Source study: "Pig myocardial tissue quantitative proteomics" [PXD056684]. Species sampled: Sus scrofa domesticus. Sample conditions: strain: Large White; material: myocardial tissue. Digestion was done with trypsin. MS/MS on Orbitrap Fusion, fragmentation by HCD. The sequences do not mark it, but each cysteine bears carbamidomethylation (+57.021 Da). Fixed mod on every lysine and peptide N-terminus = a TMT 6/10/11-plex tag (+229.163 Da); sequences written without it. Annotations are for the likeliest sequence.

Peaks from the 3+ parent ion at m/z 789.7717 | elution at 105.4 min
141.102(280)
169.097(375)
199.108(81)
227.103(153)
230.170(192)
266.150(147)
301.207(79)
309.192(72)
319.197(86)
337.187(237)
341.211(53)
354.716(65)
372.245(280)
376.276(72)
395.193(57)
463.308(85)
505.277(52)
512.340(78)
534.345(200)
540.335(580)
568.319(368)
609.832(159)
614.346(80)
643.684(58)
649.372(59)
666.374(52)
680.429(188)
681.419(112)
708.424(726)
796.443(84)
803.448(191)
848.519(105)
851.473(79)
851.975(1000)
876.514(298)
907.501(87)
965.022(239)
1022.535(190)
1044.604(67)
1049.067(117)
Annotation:
230.170: intact tag
376.276: y1
463.308: y2
609.832: b7^2+
666.374: b8^2+
Best hit: MKGEAENILETETSK 0.90
PTMs: only the fixed ones
Precursor mass error: -1.6 ppm
Intensity explained: 7%
Bond coverage: 4 of 14
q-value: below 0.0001
Species: Sus scrofa
Measured neutral mass: 2366.293 Da
Residues whose order the peaks leave open: M1-N7, L9-T13